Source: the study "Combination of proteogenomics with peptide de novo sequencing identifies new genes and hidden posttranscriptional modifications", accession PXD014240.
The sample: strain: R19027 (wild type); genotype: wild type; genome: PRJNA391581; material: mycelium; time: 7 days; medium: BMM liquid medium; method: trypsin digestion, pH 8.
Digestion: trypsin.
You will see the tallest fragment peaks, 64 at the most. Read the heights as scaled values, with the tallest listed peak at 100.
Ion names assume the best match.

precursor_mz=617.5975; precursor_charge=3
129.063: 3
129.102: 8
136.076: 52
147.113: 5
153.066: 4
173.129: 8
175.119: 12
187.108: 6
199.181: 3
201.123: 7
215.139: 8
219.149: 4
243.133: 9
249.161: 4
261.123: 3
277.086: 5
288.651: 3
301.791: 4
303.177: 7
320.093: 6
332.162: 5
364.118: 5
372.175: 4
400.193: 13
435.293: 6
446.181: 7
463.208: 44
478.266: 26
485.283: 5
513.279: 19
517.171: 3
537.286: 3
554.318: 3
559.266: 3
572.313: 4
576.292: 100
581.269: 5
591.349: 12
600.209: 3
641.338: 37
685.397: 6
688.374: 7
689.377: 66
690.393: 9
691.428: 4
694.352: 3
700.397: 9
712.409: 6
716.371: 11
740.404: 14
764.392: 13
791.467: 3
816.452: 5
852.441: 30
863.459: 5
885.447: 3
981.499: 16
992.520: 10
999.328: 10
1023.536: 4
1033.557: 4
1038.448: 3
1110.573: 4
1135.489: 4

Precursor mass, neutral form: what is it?
1849.771 Da, where the mass equals 3 times (m/z − 1.00728).

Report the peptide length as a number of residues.
15 amino acid residues.

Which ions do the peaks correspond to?
Imm-Y	136.076
y1	175.119
int(M(+15.99)E)	277.086
y4++	288.651
y2	303.177
b3	320.093
int(SM(+15.99)E)	364.118
y3-NH3	446.181
y3	463.208
b5-H2O	517.171
y4-NH3	559.266
y4	576.292
y5	689.377
y6	852.441
y7	981.499
b9	999.328

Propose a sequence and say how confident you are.
* DGM(+15.99)NTTSM(+15.99)EYIIC(+57.02)QR	99%

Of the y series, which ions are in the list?
y1, y2, y3, y4, y5, y6 and y7.

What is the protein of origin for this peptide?
Trehalose-6-phosphate phosphatase (SMACR_07606, A0A8S9A197), residues 602 to 616.

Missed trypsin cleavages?
None.